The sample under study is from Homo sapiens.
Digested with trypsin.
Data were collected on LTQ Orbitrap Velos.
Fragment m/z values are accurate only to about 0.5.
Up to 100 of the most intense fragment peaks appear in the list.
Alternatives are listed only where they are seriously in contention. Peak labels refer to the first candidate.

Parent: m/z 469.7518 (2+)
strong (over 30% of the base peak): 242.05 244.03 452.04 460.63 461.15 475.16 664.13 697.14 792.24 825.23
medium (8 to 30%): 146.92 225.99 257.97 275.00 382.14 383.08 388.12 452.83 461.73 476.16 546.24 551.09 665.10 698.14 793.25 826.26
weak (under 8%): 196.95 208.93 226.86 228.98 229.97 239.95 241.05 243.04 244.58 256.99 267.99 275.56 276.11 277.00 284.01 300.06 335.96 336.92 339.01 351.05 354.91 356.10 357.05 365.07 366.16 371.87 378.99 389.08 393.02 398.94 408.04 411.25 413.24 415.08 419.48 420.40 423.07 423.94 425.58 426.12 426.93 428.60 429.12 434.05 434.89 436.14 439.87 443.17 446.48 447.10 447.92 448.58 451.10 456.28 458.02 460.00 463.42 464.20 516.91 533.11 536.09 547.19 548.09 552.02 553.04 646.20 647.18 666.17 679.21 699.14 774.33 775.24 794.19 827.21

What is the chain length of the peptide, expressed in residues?
Peptide length = 8 residues.

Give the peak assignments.
| m/z | ion |
|---|---|
| 146.92 | y1+ |
| 256.99 | y2-H2O+ |
| 257.97 | y2-NH3+ |
| 275.00 | y2+ |
| 388.12 | y3+ |
| 389.08 | y3+ M+1 |
| 447.10 | b4-NH3+ |
| 460.63 | parent-H2O++ |
| 464.20 | b4+ |
| 475.16 | y4+ |
| 476.16 | y4+ M+1 |
| 533.11 | b5-H2O+ |
| 551.09 | b5+ |
| 552.02 | b5+ M+1 |
| 646.20 | b6-H2O+ |
| 664.13 | b6+ |
| 665.10 | b6+ M+1 |
| 775.24 | b7-NH3+ |
| 792.24 | b7+ |
| 793.25 | b7+ M+1 |

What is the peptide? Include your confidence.
#1 M[+15.9949]TKSSLQK - 0.90

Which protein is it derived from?
Dynein axonemal assembly factor 1 (DNAAF1, Q8NEP3), residues 88 to 95.

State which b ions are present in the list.
b4, b5, b6 and b7.